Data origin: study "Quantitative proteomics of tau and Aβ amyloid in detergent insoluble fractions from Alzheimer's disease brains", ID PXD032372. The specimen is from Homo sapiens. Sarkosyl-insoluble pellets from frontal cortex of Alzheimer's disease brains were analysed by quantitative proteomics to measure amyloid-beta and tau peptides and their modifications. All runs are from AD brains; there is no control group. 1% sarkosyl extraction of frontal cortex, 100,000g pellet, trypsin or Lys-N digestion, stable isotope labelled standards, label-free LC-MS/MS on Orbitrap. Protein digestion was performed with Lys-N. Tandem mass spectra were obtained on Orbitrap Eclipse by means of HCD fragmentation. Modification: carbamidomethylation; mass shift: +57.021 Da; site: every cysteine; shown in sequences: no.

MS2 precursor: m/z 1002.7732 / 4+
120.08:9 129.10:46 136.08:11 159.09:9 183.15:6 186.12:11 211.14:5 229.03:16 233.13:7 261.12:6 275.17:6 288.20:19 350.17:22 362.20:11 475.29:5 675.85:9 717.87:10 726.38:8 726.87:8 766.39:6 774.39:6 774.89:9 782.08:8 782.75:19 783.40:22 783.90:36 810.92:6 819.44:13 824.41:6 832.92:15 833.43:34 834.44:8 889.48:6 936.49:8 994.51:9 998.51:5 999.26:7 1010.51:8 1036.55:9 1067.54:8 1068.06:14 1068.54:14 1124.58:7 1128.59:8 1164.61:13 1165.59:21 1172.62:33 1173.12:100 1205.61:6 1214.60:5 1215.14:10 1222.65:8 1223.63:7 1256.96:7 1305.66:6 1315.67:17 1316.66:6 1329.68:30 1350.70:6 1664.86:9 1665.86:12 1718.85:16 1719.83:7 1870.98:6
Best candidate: KLWARYAFGQETNVPLNNFSADQVTRALENVLSGKA [90%]
Modifications: none
Formula: C179H279N51O54
Bond coverage: 9 of 35
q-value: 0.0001
From protein: NADH dehydrogenase [ubiquinone] 1 alpha subcomplex subunit 2 (NDUFA2, O43678)
Residues: 64-99
Organism: Homo sapiens
Precursor neutral mass: 4007.064 Da
Stretches of unproven order: K1-E11, P15-L16, N18-V31, G34-A36
Annotated peaks:
mz,ion
275.17,y3
362.20,y4
475.29,y5
1010.51,y19++
1067.54,y20++
1172.62,y22++
782.08,y22+++
1329.68,y25++
1350.70,b11
675.85,b11++
726.38,b12++
783.40,b13++
1664.86,b14
832.92,b14++
717.87,b12-NH3++
774.39,b13-H2O++
774.89,b13-NH3++
824.41,b14-NH3++
998.51,precursor-NH3++++
120.08,imm F
136.08,imm Y
159.09,imm W
726.87,b12++ M+1
783.90,b13++ M+1
1665.86,b14 M+1